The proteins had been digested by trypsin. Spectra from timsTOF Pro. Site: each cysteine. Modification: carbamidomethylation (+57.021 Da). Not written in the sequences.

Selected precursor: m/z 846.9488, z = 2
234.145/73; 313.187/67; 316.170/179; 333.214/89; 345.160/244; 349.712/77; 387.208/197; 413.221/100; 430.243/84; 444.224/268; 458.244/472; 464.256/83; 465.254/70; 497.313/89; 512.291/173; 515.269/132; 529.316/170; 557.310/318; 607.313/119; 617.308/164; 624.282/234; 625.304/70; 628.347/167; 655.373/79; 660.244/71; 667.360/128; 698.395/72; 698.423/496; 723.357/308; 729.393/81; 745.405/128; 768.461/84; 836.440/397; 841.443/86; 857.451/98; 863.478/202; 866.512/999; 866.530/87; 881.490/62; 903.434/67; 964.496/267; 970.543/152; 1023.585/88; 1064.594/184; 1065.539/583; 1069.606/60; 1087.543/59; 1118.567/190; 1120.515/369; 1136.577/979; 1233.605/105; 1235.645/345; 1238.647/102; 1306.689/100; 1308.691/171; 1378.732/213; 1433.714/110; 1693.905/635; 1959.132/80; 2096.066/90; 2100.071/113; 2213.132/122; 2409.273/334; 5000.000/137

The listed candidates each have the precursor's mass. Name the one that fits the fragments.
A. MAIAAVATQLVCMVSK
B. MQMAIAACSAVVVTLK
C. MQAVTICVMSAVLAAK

A fits best. Matched b and y ions: 20 for A, 1 for B and 1 for C.

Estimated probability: 99%
Annotated peaks: [(234.145, "y2+"), (333.214, "y3+"), (464.256, "y4+"), (624.282, "y5+"), (723.357, "y6+"), (836.440, "y7+"), (964.496, "y8+"), (1065.539, "y9+"), (1136.577, "y10+"), (1235.645, "y11+"), (1306.689, "y12+"), (316.170, "b3+"), (387.208, "b4+"), (458.244, "b5+"), (557.310, "b6+"), (628.347, "b7+"), (729.393, "b8+"), (857.451, "b9+"), (970.543, "b10+"), (1069.606, "b11+"), (1118.567, "y10-H2O+"), (529.316, "a6+"), (313.187, "internal AAVA")]